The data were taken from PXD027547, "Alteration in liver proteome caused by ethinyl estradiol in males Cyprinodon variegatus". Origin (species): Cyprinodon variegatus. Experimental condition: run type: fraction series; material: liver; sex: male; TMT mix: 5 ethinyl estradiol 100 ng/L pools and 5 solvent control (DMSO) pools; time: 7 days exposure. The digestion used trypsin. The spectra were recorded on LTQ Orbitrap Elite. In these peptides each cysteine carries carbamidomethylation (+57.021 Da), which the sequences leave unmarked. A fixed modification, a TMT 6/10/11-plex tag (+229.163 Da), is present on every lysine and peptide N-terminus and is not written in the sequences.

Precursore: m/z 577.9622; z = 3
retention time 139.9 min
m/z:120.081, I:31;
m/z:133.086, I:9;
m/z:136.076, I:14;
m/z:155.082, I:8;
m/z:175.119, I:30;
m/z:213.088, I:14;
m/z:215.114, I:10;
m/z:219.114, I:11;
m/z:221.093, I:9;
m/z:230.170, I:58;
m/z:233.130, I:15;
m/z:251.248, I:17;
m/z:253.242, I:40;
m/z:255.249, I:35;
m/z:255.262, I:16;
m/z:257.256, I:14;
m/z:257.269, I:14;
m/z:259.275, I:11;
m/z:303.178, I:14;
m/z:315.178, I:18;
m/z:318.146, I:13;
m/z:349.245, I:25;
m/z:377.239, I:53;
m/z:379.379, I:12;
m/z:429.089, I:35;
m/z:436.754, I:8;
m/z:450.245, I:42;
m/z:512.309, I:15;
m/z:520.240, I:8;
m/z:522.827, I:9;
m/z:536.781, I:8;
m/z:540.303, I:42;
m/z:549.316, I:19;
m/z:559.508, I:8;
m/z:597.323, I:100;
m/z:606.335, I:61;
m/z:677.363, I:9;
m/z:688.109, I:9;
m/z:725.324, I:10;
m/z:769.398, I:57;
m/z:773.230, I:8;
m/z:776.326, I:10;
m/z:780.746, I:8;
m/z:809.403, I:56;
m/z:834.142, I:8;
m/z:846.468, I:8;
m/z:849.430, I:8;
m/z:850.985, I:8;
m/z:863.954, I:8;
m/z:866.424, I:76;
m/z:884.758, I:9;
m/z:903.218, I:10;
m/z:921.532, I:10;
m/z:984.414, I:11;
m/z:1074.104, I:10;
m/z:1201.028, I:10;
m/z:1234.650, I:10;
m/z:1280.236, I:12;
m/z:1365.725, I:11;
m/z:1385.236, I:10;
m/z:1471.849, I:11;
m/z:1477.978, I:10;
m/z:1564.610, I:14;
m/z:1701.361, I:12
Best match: FYGPDGPYGVFAGR
Chance of being right: 99%
Other candidates: none
PTMs: only the fixed ones
Elemental formula: C80[13C]4H115N18[15N]O21
Calculated mass: 1730.8619 Da
Bonds covered: 11 of 13
Neutral mass: 1730.865 Da
Stretches of unproven order: P4-D5, A12-G13
Peak assignments: 120.081 -> imm. F, 136.076 -> imm. Y, 155.082 -> internal-GP, 175.119 -> y1, 213.088 -> internal-PD, 215.114 -> y2-NH3, 219.114 -> internal-FA, 221.093 -> internal-YG, 230.170 -> whole tag, 303.178 -> y3, 318.146 -> internal-YGP, 349.245 -> a1, 377.239 -> b1, 450.245 -> y4, 512.309 -> a2, 540.303 -> b2, 549.316 -> y5, 597.323 -> b3, 606.335 -> y6, 769.398 -> y7, 809.403 -> b5, 849.430 -> y8-NH3, 866.424 -> b6